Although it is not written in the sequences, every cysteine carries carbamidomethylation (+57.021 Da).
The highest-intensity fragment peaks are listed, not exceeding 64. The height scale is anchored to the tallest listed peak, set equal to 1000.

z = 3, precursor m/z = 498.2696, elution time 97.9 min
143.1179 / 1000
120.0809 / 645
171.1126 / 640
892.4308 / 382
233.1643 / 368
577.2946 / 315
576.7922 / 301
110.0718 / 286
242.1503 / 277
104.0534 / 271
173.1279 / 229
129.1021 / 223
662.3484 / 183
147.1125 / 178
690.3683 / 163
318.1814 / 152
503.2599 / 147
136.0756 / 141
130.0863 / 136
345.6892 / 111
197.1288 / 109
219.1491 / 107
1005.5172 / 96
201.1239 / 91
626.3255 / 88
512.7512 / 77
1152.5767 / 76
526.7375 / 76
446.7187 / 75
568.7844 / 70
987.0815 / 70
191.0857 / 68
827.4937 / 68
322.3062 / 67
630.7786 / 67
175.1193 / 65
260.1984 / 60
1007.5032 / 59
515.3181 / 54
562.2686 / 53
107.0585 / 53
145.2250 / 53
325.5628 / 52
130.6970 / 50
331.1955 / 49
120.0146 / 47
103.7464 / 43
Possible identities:
1) GLAVFISDIRNCK, probability 99%
Molecular formula: C65H109N19O19S
Precursor mass error: +0.1 ppm
Explained intensity: 67%
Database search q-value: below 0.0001
Observed mass: 1491.787 Da
Peak annotations: 143.1179 (a2), 120.0809 (Imm-F), 171.1126 (b2), 892.4308 (y7), 577.2946 (y4), 576.7922 (y9^2), 242.1503 (b3), 173.1279 (internal IS-CO), 129.1021 (y1-H2O), 147.1125 (y1), 690.3683 (y5), 318.1814 (internal AVF), 503.2599 (y8^2), 130.0863 (y1-NH3), 345.6892 (y5^2), 1005.5172 (y8), 201.1239 (internal IS), 626.3255 (y10^2), 1152.5767 (y9), 446.7187 (y7^2)

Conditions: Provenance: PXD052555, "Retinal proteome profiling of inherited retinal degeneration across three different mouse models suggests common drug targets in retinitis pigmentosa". The sample comes from Mus musculus. Recorded for this sample: material: retina; genotype: wild type; health: healthy; time: postnatal day 38; setting: dark rearing to postnatal day 28, then cyclic light rearing for 9 days; sex: female. For digestion, trypsin was used. Instrument: Q Exactive (fragmentation by HCD).